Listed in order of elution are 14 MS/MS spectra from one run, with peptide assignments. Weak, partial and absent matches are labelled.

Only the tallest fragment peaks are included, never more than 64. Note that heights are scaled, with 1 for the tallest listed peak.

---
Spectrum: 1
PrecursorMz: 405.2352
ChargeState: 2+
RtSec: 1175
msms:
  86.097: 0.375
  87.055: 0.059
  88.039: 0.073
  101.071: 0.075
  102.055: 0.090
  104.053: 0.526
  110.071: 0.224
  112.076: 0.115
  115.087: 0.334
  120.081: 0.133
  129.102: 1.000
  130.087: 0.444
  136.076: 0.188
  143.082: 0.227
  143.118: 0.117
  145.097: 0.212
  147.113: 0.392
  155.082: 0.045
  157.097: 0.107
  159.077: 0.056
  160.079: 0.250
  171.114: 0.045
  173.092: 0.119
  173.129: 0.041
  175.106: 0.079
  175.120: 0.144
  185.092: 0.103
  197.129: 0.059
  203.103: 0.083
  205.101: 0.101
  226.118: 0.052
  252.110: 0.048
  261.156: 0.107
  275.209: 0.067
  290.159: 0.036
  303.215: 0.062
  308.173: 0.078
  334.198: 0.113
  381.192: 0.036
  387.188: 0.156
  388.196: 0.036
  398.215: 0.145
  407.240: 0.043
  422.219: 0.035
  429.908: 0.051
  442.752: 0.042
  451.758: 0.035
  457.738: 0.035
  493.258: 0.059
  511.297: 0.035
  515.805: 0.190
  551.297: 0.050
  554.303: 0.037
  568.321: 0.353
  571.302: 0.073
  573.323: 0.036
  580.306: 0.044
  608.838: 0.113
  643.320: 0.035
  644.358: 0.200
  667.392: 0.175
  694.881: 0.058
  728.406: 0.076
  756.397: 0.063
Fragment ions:
ion	m/z
y1	147.113
y2	261.156
y3	398.215
y4	511.297
y5	568.321
y6	667.392
y6^2+	334.198
b2	143.082
y1-H2O	129.102
y1-NH3	130.087
y3-NH3	381.192
y5-NH3	551.297
a2	115.087
GIH internal	308.173
VGIH internal	407.240
immonium L/I	86.097
immonium N	87.055
immonium H	110.071
Peptide: AAVGIHNK
Match confidence: strong
Other candidates: none close
Modified residues: none; Taxon: Bombyx mori

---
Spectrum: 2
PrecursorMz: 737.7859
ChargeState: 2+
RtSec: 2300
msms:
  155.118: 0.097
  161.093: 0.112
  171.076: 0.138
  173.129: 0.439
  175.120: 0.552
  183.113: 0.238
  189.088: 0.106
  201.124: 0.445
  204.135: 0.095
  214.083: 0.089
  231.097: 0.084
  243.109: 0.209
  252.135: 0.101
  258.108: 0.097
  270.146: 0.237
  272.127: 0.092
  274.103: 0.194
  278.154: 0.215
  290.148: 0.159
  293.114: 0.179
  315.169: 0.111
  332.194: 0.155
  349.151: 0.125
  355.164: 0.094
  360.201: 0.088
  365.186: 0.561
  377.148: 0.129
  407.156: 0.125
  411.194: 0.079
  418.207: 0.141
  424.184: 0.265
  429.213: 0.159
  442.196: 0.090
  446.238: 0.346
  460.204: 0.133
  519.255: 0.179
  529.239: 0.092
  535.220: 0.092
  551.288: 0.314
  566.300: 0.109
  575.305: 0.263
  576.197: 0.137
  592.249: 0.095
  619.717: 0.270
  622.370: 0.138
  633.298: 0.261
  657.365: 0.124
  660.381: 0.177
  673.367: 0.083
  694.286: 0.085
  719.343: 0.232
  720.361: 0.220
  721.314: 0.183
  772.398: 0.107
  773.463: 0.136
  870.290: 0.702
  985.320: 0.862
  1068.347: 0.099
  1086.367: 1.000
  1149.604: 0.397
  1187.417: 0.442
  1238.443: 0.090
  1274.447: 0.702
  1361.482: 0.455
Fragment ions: no assignments
Peptide: unknown

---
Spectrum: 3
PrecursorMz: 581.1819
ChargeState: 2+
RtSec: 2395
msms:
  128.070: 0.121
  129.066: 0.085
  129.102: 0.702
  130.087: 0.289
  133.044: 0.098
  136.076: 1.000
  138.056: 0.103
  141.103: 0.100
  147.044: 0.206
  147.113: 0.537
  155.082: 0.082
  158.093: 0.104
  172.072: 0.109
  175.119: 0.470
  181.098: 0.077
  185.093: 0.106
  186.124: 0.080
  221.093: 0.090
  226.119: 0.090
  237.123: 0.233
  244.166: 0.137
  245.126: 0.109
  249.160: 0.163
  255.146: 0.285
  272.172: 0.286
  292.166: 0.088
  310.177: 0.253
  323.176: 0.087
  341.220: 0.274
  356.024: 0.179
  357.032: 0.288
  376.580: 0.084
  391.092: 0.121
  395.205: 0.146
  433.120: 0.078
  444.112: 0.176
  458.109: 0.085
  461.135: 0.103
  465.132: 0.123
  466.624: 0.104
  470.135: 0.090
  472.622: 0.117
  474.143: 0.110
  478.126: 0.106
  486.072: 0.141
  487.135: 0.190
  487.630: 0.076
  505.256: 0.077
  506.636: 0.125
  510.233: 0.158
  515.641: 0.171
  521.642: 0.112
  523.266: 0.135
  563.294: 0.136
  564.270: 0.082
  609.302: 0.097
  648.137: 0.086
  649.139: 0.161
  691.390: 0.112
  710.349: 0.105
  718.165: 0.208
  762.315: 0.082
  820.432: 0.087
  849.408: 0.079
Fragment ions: no assignments
Peptide: unassigned

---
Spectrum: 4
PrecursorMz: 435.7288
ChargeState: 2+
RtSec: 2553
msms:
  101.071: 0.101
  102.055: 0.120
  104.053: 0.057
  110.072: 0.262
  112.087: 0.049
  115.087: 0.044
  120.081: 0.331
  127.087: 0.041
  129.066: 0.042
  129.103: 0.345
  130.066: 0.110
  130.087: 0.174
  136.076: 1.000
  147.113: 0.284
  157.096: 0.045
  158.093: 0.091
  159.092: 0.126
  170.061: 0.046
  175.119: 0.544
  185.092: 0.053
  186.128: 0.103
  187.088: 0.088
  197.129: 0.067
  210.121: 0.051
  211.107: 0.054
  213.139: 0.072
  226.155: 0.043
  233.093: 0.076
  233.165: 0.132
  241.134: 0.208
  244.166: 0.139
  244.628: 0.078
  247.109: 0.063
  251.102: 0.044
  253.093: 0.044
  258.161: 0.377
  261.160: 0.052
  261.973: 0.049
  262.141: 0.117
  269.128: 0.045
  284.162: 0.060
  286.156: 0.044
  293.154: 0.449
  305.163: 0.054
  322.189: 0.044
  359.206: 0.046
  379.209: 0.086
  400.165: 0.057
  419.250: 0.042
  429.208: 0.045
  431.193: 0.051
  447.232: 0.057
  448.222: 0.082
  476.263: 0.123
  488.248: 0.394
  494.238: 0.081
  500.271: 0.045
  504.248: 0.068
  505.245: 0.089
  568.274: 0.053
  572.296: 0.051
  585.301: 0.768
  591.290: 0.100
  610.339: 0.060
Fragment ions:
ion	m/z
y1	175.119
y4	488.248
y4^2+	244.628
y5	585.301
y5^2+	293.154
b2	286.156
y1-NH3	158.093
y5-NH3	568.274
a2	258.161
immonium E	102.055
immonium R-NH3	112.087
immonium W	159.092
Peptide: WVPPSER
Match confidence: very weak
Other candidates: none close

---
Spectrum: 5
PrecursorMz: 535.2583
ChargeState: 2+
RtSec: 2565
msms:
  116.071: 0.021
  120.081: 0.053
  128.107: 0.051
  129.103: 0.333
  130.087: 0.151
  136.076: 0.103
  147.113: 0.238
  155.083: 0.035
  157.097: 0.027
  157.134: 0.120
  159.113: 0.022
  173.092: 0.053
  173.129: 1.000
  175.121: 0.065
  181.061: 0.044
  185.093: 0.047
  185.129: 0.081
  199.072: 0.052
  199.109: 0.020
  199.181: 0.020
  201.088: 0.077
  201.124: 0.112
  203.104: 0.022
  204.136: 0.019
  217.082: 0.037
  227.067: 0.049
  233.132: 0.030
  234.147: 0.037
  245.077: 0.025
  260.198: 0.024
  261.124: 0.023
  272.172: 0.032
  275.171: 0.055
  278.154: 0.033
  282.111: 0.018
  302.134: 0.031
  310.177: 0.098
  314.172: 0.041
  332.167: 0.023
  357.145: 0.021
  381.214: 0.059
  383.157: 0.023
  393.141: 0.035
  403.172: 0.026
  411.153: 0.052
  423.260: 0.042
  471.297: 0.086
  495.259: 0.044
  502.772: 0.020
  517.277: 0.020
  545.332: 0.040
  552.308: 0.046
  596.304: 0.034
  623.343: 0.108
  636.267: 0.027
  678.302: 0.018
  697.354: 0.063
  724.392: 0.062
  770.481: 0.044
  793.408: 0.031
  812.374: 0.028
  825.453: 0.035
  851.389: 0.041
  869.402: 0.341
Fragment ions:
ion	m/z
y1	147.113
y2	310.177
y3	423.260
y4	552.308
y5	623.343
y6	724.392
b2	245.077
y1-H2O	129.103
y1-NH3	130.087
b2-H2O	227.067
a2	217.082
TAE internal	302.134
AEL internal	314.172
immonium Y	136.076
Peptide: EDTTAELYK
Match confidence: very strong
Other candidates: none close
Modified residues: none

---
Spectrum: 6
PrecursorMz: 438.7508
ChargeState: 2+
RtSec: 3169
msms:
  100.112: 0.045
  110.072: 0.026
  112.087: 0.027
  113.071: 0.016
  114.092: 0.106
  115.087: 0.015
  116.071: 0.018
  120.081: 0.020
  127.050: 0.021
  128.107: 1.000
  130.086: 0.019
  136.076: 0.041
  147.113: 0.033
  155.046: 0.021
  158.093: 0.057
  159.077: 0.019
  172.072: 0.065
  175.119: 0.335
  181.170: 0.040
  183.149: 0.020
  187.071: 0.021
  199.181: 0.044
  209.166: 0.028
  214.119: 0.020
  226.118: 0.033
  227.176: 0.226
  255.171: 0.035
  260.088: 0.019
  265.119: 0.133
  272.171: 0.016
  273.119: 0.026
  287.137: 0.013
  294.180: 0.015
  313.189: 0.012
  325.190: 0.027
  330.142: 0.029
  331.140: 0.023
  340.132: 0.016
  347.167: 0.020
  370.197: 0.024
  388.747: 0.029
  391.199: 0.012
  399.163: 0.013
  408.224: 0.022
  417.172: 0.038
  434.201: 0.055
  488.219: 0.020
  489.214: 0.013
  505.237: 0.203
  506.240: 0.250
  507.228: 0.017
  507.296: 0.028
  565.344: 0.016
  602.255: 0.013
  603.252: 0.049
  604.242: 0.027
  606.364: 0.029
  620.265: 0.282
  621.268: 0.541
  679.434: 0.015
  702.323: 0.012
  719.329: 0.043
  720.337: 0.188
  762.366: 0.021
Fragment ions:
ion	m/z
y1	147.113
y2	294.180
y3	408.224
y4	507.296
y5	606.364
b2	172.072
y1-NH3	130.086
y3-NH3	391.199
b2-NH3	155.046
immonium F	120.081
Peptide: GNVVVNFK
Match confidence: strong
Other candidates: none close
Modified residues: none; Taxon: Bombyx mori

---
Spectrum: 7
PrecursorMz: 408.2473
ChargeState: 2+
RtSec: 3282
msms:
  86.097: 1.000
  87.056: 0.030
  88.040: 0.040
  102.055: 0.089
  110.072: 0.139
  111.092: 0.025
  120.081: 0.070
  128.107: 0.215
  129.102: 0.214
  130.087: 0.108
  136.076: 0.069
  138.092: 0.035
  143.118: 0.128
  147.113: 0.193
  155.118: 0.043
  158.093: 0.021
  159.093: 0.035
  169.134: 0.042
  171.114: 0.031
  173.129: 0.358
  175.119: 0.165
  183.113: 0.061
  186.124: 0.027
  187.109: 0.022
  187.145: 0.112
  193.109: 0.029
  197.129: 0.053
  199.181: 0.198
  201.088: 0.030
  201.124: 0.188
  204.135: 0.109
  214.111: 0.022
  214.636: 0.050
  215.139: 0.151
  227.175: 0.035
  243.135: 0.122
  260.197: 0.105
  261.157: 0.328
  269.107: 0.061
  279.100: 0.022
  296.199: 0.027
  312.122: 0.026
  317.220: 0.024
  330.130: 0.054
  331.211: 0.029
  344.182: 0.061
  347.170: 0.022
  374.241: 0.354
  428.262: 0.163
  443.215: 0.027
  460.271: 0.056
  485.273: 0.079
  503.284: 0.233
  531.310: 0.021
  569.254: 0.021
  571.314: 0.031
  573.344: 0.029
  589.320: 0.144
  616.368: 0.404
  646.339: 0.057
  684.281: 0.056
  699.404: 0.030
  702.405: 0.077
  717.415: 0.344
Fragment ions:
ion	m/z
y1	147.113
y2	260.197
y5	589.320
y6	702.405
b2	227.175
y1-H2O	129.102
y1-NH3	130.087
y5-H2O	571.314
a2	199.181
EAE-H2O internal	312.122
EAE internal	330.130
LEAE internal	443.215
immonium L/I	86.097
immonium E	102.055
Peptide: LLEAELK
Match confidence: strong
Other candidates: none close
Modified residues: none; Taxon: Bombyx mori

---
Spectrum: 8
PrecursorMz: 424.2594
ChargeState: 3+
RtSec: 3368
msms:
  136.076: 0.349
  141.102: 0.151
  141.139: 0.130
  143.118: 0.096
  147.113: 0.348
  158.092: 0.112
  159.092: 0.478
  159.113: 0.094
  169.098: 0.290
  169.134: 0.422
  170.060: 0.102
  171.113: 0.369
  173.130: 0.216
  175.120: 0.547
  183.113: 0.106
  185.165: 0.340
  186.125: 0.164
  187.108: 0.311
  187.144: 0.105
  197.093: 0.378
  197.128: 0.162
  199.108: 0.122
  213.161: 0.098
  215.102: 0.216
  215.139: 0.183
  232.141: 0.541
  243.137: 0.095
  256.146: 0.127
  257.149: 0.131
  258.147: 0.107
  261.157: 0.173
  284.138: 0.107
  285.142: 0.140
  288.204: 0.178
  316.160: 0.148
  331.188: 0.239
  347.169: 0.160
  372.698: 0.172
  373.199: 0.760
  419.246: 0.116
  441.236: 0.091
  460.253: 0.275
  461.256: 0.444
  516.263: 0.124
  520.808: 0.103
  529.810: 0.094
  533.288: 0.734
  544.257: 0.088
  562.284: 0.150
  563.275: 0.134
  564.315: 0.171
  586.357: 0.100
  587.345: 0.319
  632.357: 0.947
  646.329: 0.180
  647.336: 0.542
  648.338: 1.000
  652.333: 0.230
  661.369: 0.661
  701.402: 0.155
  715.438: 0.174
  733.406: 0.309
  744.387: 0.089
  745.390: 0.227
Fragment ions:
ion	m/z
y1	147.113
y5	587.345
y6	715.438
y9^2+	529.810
y10^2+	586.357
b2	213.161
y2-H2O	258.147
y9-H2O^2+	520.808
a2	185.165
Peptide: VLETIKPTLEK
Match confidence: moderate
Other candidates: none close

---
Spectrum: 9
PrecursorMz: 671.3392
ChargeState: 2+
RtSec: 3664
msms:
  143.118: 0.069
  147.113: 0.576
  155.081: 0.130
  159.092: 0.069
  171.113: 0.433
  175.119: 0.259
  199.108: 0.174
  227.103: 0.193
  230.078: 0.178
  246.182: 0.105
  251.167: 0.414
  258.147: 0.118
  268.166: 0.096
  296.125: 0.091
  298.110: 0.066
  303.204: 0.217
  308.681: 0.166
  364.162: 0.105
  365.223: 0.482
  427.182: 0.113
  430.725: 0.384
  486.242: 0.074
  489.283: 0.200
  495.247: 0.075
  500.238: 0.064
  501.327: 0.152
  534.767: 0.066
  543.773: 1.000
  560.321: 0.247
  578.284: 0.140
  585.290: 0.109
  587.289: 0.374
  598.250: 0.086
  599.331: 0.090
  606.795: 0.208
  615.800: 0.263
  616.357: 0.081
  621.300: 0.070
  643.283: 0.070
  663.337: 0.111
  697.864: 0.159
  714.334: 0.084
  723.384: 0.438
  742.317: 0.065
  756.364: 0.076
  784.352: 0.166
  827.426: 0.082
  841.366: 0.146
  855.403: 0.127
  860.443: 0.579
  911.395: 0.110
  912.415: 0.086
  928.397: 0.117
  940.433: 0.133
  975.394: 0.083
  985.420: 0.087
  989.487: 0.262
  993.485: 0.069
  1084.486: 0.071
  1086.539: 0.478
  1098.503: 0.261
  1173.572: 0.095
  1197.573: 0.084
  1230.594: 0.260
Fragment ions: no assignments
Peptide: no confident match

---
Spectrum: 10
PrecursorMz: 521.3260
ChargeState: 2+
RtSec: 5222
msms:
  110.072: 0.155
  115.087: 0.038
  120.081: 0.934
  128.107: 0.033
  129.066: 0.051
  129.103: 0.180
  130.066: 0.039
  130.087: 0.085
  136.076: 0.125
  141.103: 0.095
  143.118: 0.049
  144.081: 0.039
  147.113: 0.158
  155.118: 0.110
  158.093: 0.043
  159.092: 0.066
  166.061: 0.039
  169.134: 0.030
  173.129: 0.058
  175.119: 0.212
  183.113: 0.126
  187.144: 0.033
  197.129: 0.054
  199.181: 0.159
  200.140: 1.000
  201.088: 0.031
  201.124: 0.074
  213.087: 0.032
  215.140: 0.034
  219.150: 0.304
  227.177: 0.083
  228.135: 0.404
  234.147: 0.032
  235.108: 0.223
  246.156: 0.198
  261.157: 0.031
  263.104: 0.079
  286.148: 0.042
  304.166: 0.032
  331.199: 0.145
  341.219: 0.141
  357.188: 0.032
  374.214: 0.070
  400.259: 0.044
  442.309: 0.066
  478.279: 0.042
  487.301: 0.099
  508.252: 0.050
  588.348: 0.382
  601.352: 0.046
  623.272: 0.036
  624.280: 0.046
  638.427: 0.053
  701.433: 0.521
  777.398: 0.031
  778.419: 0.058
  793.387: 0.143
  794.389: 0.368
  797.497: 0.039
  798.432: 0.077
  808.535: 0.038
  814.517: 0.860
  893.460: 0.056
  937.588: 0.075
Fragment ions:
ion	m/z
y1	175.119
y3	374.214
y4	487.301
y5	588.348
y6	701.433
y7	814.517
b2	228.135
b3	341.219
y1-NH3	158.093
y3-NH3	357.188
y7-NH3	797.497
a2	200.140
LT-CO internal	187.144
LT-H2O internal	197.129
IL-CO internal	199.181
LT internal	215.140
IL internal	227.177
Peptide: NILLTLAQR
Match confidence: very strong
Other candidates: none close
Modified residues: none

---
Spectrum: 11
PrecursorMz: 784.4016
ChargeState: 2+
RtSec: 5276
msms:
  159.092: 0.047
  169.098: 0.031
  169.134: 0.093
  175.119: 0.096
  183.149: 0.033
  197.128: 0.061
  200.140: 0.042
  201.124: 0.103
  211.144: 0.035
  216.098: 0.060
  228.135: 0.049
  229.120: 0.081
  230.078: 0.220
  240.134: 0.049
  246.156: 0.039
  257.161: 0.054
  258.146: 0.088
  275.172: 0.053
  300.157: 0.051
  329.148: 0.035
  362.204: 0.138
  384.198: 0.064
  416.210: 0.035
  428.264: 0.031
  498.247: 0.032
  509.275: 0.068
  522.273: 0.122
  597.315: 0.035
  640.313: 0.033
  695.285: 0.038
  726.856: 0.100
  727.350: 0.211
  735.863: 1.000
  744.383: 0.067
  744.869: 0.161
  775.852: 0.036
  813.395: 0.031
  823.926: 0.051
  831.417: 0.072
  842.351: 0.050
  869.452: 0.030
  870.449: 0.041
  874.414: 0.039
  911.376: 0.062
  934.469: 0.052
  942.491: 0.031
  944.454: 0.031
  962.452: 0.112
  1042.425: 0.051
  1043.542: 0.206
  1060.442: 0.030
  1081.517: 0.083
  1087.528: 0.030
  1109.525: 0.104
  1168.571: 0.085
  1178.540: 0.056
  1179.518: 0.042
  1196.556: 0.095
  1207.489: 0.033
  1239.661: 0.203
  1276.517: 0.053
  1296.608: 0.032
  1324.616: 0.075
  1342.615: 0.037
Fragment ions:
ion	m/z
y1	175.119
y9	1043.542
y9^2+	522.273
y11	1239.661
b2	230.078
b3	329.148
Peptide: DNVPVPADEIETLR
Match confidence: weak
Other candidates: none close

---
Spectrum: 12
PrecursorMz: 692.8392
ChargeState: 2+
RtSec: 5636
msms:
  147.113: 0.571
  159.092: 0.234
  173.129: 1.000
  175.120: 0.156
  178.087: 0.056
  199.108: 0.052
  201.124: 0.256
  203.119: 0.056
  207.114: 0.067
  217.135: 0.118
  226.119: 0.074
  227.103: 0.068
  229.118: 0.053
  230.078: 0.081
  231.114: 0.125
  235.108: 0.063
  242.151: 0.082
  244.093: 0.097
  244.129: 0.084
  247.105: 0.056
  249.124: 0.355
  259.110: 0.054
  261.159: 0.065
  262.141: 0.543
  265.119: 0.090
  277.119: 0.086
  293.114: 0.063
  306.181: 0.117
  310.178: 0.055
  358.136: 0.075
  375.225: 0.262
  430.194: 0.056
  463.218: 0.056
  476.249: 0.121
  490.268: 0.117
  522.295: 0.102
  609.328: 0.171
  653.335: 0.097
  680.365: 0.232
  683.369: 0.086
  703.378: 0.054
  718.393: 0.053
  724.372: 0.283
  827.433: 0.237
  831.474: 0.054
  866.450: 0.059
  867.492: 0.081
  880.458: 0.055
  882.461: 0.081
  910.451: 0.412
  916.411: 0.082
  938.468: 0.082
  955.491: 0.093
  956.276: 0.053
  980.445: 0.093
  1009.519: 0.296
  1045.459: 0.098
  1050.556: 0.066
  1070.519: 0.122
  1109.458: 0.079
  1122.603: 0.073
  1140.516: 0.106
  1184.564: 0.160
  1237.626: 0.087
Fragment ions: no assignments
Peptide: none found

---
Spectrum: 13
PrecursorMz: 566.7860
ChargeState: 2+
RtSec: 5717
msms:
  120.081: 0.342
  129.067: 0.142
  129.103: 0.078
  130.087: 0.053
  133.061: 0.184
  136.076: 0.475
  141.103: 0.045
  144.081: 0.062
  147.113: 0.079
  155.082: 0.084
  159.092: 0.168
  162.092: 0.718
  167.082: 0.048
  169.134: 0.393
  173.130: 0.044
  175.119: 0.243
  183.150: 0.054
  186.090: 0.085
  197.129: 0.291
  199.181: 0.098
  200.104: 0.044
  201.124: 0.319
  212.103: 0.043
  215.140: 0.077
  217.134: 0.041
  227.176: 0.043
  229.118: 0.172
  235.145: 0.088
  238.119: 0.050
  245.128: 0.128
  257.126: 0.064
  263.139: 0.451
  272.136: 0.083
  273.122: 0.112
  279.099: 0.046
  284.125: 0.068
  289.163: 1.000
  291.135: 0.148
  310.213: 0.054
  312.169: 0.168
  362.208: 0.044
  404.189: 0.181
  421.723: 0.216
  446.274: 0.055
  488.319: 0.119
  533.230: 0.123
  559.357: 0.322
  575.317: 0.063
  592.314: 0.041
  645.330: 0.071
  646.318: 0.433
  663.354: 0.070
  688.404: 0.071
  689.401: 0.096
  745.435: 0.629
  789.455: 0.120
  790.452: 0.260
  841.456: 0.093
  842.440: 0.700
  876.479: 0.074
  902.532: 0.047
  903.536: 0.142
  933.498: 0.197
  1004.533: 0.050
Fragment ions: no assignments
Peptide: unidentified

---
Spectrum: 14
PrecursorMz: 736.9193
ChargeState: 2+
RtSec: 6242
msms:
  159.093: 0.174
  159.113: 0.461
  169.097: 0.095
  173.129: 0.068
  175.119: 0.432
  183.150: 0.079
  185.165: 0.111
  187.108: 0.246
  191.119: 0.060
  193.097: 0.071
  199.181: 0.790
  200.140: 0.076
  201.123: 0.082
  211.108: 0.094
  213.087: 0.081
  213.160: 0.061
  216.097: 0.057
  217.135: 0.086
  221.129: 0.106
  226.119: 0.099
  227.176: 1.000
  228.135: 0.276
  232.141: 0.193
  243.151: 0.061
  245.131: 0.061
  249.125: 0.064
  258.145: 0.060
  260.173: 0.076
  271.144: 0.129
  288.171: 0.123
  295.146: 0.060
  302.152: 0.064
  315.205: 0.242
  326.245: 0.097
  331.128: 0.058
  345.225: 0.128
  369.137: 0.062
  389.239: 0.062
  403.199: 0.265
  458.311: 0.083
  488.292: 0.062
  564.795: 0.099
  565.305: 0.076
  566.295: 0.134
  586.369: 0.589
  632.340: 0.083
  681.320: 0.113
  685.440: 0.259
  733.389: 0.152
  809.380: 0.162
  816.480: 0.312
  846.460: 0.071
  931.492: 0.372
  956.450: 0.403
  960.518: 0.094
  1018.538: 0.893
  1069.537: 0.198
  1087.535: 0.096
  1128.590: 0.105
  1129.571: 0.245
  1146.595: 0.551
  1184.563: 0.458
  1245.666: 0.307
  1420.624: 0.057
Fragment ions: no assignments
Peptide: no reliable match

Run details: Species of origin: Bombyx mori. Conditions of this sample: material: whole animal; time: pupa, day 3 post-pupation; stage: pupa. Digestion enzyme: trypsin. Mass spectrometer Orbitrap Exploris 480, fragmentation HCD.